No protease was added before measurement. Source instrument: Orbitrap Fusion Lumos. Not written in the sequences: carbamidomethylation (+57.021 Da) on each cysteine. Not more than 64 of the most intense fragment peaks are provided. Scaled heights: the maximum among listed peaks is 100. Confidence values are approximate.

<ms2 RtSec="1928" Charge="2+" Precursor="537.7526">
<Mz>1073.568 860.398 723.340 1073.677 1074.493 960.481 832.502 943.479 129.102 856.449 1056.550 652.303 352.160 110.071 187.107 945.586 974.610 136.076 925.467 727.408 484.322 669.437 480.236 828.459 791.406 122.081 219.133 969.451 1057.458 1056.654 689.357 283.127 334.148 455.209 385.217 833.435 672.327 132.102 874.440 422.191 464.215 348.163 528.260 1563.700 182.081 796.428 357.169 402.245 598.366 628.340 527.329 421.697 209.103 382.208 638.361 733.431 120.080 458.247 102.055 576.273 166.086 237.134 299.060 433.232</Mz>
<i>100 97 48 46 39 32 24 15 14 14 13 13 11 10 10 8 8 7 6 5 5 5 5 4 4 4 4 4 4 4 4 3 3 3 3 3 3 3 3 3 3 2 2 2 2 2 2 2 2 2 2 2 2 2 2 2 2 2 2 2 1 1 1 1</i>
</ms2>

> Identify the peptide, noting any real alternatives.
DVHADRNTF
Assignment confidence: 99%

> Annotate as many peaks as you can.
mz,ion
166.086,y1
652.303,y5
723.340,y6
860.398,y7
480.236,y8^2+
352.160,b3
455.209,b8^2+
421.697,y7-H2O^2+
422.191,y7-NH3^2+
334.148,b3-H2O
187.107,a2
1074.493,precursor
110.071,immonium H
120.080,immonium F
Probable second peptide in the scan: RLDASENRL [z=2] - y1 132.102, b3 385.217, y3 402.245, b6 672.327, y6 689.357